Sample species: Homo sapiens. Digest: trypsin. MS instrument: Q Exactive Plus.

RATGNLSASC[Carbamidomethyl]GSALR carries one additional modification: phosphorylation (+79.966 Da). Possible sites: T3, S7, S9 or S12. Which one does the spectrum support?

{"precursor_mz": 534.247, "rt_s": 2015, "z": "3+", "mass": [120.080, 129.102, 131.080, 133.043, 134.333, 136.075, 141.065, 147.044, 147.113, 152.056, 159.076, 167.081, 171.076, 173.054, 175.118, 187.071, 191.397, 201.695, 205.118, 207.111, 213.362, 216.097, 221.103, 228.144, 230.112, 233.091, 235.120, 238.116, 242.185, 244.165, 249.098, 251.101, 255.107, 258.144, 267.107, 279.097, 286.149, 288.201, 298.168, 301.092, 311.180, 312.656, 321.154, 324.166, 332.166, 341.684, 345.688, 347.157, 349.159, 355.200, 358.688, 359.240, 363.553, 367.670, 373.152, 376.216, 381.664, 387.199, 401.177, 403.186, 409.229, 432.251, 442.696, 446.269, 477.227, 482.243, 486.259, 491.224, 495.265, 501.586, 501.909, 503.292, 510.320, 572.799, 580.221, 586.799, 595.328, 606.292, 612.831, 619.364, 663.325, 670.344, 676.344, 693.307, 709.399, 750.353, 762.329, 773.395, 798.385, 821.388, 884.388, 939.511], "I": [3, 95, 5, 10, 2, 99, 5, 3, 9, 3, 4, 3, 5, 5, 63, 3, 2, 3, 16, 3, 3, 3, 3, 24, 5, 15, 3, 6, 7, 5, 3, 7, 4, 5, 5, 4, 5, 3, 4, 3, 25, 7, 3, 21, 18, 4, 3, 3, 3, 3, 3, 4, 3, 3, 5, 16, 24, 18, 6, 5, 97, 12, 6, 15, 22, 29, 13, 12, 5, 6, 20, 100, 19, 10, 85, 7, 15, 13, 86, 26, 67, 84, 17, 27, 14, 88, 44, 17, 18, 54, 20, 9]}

The modification lies on T3, hence RAT[Phospho]GNLSASC[Carbamidomethyl]GSALR. For b6^2 at 347.157, b5 at 580.221 and b6 at 693.307, T3 gives a match and placement on S7 gives none. Ion(s) b5 at 580.221, y7 at 750.353 and y8 at 821.388: match for T3, no match for S9. When tested against y5 at 503.292, b5 at 580.221 and y7 at 750.353, the placement at T3 holds and the placement at S12 does not.

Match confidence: 99%
Ions assigned: 131.080 (int SA-28), 133.043 (imm C(cam)), 141.065 (int SA-18), 159.076 (int SA), 175.118 (y1), 216.097 (int GSA), 228.144 (b2), 288.201 (y2), 298.168 (b6-98^2), 311.180 (b3-98), 332.166 (y6^2), 341.684 (b7-98^2), 347.157 (b6^2), 359.240 (y3), 381.664 (b7-18^2), 446.269 (y4), 482.243 (b5-98), 486.259 (y5-17), 501.586 (parent-98^3), 503.292 (y5), 580.221 (b5), 595.328 (b6-98), 663.325 (y6), 693.307 (b6), 750.353 (y7), 762.329 (b7-18), 821.388 (y8)